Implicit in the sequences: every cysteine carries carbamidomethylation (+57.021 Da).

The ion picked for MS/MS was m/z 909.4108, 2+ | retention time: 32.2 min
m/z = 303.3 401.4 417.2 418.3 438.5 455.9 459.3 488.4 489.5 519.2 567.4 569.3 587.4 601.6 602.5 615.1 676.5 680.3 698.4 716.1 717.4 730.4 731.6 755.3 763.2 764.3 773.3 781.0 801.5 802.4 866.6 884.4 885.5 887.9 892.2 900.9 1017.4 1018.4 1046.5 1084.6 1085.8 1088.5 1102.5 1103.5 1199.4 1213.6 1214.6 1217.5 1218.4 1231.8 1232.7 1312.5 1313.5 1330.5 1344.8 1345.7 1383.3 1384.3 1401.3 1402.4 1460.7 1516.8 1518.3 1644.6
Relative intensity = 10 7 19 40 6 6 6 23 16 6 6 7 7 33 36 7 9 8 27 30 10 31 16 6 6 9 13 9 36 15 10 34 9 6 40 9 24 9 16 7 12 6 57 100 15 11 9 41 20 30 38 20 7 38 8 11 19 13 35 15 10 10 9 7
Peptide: AGETDLEGEDAELANGAR
Est. probability: 99%
Runners-up: nothing close
Modified residues: none | Error: -0.3 ppm | Explained intensity: 54% | Bonds covered: 11 of 17 | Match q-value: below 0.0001 | Precursor neutral mass: 1816.807 Da | Order not fixed by the main ion series: A1-E3, T4-D5, E9-D10, G16-R18
Peak labels: 303.3 y3, 417.2 y4, 488.4 y5, 569.3 b6-H2O, 587.4 b6, 601.6 y6, 698.4 b7-H2O, 716.1 b7, 730.4 y7, 731.6 y7 iso1, 755.3 b8-H2O, 773.3 b8, 781.0 y15++, 801.5 y8, 802.4 y8 iso1, 884.4 b9-H2O, 885.5 b9-H2O iso1, 1017.4 b10, 1018.4 b10 iso1, 1084.6 y11-H2O, 1088.5 b11, 1102.5 y11, 1199.4 b12-H2O, 1213.6 y12-H2O, 1214.6 y12-H2O iso1, 1217.5 b12, 1218.4 b12 iso1, 1231.8 y12, 1312.5 b13-H2O, 1313.5 b13-H2O iso1, 1330.5 b13, 1344.8 y13

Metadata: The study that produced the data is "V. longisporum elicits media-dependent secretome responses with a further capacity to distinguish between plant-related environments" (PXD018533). This one is from Verticillium longisporum. Sample details: strain: Vl43; material: culture supernatant (exoproteome); medium: simulated xylem medium; time: 4 days in test medium after 4 days pre-culture. Digestion of the proteins employed trypsin. Peptides were fragmented with CID and the spectra were recorded on LTQ Orbitrap Velos. Fragment m/z values are accurate only to about 0.5.